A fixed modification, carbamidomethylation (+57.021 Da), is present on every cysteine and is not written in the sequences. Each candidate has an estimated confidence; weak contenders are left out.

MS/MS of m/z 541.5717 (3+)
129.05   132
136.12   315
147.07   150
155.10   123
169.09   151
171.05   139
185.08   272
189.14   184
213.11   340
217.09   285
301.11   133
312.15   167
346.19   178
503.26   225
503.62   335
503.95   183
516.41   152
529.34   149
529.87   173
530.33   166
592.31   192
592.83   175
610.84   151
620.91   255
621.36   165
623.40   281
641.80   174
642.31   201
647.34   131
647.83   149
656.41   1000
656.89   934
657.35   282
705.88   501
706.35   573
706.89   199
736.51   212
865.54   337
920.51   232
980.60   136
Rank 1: EAAMYHFMSGYTSK
Conf.: strong
Not ruled out: n/a
Formula: C72H103N17O22S2; Calculated monoisotopic mass: 1621.6905 Da; Precursor error: +1.7 ppm; Explained intensity: 16%; Bonds covered: 5 of 13; Protein's organism: Nitrosopumilus maritimus; Neutral mass: 1621.693 Da; Order not fixed by the main ion series: E1-M4, F7-M8, S9-S13
Assigned peaks:
immonium Y: 136.12
y2-NH3: 217.09
y8: 920.51
y6: 642.31
y10^2: 610.84
y1: 147.07
y9^2: 529.34
y1-H2O: 129.05

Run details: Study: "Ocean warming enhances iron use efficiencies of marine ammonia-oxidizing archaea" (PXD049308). organism=Nitrosopumilus maritimus SCM1. Experimental condition: strain: SCM1; material: whole cells; medium: trace metal clean medium with 1 mM ammonia. Proteins were subjected to digestion with trypsin. Instrument for these spectra: Orbitrap Fusion. Fragment masses are of low resolution, good to about 0.5 m/z.